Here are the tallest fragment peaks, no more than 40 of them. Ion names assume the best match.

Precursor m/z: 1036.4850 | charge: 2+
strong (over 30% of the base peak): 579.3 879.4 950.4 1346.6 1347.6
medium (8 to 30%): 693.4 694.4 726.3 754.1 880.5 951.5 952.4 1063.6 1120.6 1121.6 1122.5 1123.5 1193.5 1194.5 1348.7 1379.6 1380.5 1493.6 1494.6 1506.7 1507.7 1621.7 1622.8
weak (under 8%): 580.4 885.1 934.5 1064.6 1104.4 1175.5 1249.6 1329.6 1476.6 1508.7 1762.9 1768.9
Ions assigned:
579.3 → y5
693.4 → y6
879.4 → y7
950.4 → y8
1063.6 → y9
1120.6 → y10
1249.6 → y11
1346.6 → y12
1506.7 → y13
754.1 → y13²⁺
1621.7 → y14
1768.9 → y15
885.1 → y15²⁺
726.3 → b6
952.4 → b8
1122.5 → b10
1193.5 → b11
1379.6 → b12
1493.6 → b13
1762.9 → b16
1329.6 → y12-NH3
1104.4 → b10-H2O
1175.5 → b11-H2O
1476.6 → b13-NH3
580.4 → y5 isotope
694.4 → y6 isotope
880.5 → y7 isotope
951.5 → y8 isotope
1064.6 → y9 isotope
1121.6 → y10 isotope
1123.5 → b10 isotope
1194.5 → b11 isotope
1347.6 → y12 isotope
1380.5 → b12 isotope
1494.6 → b13 isotope
1507.7 → y13 isotope
1622.8 → y14 isotope
Best candidate: GFVFDC[+57.0215]PEGLAWNPATYK
How sure: near certain, 99%
PTMs: carbamidomethylation on C6
Formula: C97H134N22O27S
Calculated monoisotopic mass: 2070.9509 Da
Precursor mass error: +2.2 ppm
Intensity explained: 97%
Backbone bonds with an ion: 12 of 17
Protein: Isoform A of Protein obstructor-E (obst-E, Q9VMM6-2)
Protein positions: 120-137
Precursor neutral mass: 2070.955 Da

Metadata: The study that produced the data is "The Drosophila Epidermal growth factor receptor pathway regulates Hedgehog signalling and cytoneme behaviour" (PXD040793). The specimen is from Drosophila melanogaster. The sample: material: whole larvae; genotype: act-Gal4, Gal80ts > UAS-Ihog-RFP; treatment: RFP-Trap pull-down of Ihog-RFP; time: 18 h transgene expression; extract: RFP-Trap immunoprecipitate. Enzyme used for proteolysis: trypsin. Which instrument and fragmentation? LTQ Orbitrap Velos and CID. Fragment masses are of low resolution, good to about 0.5 m/z.